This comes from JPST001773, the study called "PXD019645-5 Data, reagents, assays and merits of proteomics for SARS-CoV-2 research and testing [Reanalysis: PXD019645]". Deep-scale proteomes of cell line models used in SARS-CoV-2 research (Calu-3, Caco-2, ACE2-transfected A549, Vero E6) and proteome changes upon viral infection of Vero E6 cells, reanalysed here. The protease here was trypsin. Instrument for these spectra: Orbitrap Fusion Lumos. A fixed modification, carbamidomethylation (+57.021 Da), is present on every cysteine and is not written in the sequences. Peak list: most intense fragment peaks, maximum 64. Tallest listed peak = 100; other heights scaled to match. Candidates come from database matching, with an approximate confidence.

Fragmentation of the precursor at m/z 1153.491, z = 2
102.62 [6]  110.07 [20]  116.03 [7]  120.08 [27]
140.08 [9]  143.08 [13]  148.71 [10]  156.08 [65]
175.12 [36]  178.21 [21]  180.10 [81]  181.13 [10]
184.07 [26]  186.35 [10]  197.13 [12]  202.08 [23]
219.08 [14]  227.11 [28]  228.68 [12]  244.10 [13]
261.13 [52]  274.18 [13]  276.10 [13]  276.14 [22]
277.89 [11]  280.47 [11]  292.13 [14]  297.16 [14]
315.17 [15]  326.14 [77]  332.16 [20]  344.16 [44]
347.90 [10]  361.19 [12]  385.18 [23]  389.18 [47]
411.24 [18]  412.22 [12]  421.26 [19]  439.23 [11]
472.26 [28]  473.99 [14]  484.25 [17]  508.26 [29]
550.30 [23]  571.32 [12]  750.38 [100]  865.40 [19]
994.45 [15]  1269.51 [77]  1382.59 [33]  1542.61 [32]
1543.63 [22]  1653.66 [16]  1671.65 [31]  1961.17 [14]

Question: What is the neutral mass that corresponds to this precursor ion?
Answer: Multiplying (m/z − 1.00728) by 2 gives a neutral mass of 2304.967 Da.

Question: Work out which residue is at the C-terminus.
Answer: Arginine [R].

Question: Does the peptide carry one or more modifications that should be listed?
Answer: Yes, namely oxidation on M2.

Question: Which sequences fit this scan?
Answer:
1. LM(ox)AGFVECLDCEDAEEFVR (secure)

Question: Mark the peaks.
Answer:
120.08 imm. F
175.12 y1+
197.13 b2-CH4SO+
219.08 int(M(ox)A)
261.13 b2+
274.18 y2+
276.10 int(M(ox)AG)
276.14 int(AGF)
332.16 b3+
361.19 a4+
389.18 b4+
421.26 y3+
550.30 y4+
750.38 y6+
865.40 y7+
994.45 y8+
1269.51 y10+
1382.59 y11+
1542.61 y12+
1653.66 y13-H2O+
1671.65 y13+

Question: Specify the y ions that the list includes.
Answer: y1, y2, y3, y4, y6, y7, y8, y10, y11, y12 and y13.

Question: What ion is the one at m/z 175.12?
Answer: At m/z 175.12 the ion is y1+, which denotes the last residue (R), charge 1+.

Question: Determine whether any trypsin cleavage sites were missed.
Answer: Missed sites: 0.

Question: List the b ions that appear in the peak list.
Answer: b2, b3 and b4.